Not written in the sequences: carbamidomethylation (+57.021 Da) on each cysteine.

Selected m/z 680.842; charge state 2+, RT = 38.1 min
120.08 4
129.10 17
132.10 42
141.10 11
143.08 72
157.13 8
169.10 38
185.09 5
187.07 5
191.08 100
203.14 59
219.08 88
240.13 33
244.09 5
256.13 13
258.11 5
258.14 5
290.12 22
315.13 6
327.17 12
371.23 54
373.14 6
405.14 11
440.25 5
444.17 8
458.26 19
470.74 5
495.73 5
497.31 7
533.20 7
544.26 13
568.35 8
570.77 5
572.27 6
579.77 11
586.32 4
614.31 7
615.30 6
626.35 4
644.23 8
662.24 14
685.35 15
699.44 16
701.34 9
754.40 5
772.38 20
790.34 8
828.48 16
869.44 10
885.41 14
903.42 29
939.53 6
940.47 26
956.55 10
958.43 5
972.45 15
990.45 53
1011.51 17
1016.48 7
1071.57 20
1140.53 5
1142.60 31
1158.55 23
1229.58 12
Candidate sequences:
  SMADQEKISPAAL [0.99]
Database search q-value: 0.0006
Source protein: Pyrroline-5-carboxylate reductase 2 (PYCR2, Q96C36)
Location: 270-282
Organism: Homo sapiens
Stretches of unproven order: S1-M2
Ion assignments:
ion	m/z
y1	132.10
y2	203.14
y4	371.23
y5	458.26
y7	699.44
y8	828.48
y9	956.55
y10	1071.57
y11	1142.60
b2	219.08
b3	290.12
b4	405.14
b5	533.20
b6	662.24
b7	790.34
b8	903.42
b9	990.45
b9++	495.73
b10++	544.26
b11	1158.55
b11++	579.77
b12	1229.58
b12++	615.30
y5-H2O	440.25
b6-H2O	644.23
b8-H2O	885.41
b9-H2O	972.45
b11-H2O	1140.53
b11-H2O++	570.77
a2	191.08
PA-CO internal	141.10
AA internal	143.08
PA internal	169.10
SP internal	185.09
AD internal	187.07
PAA internal	240.13
DQ internal	244.09
SPA internal	256.13
QE internal	258.11
EK internal	258.14
ADQ internal	315.13
SPAA internal	327.17
DQE internal	373.14
ADQE internal	444.17

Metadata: The origin of the sample is Homo sapiens. Sample details: strain: HEK 293T; extract: chymotrypsin digest. Protease: chymotrypsin. Instrument: Q Exactive, HCD.